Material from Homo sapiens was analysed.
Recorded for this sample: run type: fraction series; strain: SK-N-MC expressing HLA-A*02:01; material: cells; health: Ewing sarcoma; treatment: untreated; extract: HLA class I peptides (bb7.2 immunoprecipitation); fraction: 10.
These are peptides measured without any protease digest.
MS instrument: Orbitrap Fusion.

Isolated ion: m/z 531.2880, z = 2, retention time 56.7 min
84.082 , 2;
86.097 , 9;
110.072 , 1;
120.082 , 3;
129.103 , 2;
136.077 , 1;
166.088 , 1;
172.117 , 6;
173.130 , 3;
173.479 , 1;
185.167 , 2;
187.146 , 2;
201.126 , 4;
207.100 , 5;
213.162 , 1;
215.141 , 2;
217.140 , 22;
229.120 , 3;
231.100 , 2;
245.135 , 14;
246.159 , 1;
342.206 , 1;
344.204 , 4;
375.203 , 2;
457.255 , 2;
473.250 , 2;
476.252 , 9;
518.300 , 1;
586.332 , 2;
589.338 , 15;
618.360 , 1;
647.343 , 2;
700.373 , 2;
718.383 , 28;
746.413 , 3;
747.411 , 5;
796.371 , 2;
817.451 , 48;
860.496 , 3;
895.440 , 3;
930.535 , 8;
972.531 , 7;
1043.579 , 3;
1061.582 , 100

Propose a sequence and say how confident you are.
MLVEITERA (very high)

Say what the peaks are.
86.097 is immonium L/I, 185.167 is internal LV-CO, 187.146 is internal IT-CO, 201.126 is internal VE-CO, 213.162 is internal LV, 215.141 is internal IT, 217.140 is a2, 229.120 is internal VE, 231.100 is internal TE, 245.135 is b2, 246.159 is y2, 342.206 is internal LVE, 344.204 is b3, 375.203 is y3, 457.255 is y8-NH3++, 473.250 is b4, 476.252 is y4, 586.332 is b5, 589.338 is y5, 700.373 is y6-H2O, 718.383 is y6, 817.451 is y7, 930.535 is y8, 972.531 is b8, 1061.582 is precursor

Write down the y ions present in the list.
y2, y3, y4, y5, y6, y7 and y8.

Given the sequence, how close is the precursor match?
That is an error of +2.6 ppm, since the calculated m/z is 531.2866.